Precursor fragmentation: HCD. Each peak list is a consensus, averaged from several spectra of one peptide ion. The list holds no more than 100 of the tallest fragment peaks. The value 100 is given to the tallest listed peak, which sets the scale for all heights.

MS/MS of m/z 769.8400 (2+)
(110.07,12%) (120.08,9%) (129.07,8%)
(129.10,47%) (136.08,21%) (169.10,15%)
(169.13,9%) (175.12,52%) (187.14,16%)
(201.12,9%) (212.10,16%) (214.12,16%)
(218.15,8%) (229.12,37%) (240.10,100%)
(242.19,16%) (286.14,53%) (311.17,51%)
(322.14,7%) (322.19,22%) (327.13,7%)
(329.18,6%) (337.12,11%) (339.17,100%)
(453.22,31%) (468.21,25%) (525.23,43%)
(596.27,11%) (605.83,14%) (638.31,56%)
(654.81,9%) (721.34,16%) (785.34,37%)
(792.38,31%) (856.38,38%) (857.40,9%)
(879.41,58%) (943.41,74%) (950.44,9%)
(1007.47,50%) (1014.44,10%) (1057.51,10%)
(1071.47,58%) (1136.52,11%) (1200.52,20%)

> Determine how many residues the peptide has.
The peptide is 14 residues long.

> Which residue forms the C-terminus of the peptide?
Arginine (R)

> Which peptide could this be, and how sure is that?
Q[Gln->pyro-Glu]QVEGASAM[Oxidation]GQMFR, 0.99

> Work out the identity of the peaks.
240.10 -> b2 | 339.17 -> b3 | 943.41 -> y8 | 879.41 -> y8-CH4SO | 1071.47 -> y10 | 638.31 -> y5 | 286.14 -> internal VEG | 175.12 -> y1 | 311.17 -> a3 | 1007.47 -> y10-CH4SO | 525.23 -> b5 | 856.38 -> y7 | 229.12 -> internal VE | 785.34 -> y6 | 453.22 -> y3 | 792.38 -> y7-CH4SO | 468.21 -> b4 | 322.19 -> y2 | 1200.52 -> y11 | 721.34 -> y6-CH4SO | 212.10 -> a2 | 1136.52 -> y11-CH4SO | 596.27 -> b6 | 1014.44 -> y9 | 120.08 -> Imm-F | 950.44 -> y9-CH4SO | 201.12 -> internal VE-CO | 129.07 -> internal GA | 322.14 -> b3-NH3

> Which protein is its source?
Protein YdgA (ydgA, P77804), residues 437 to 450.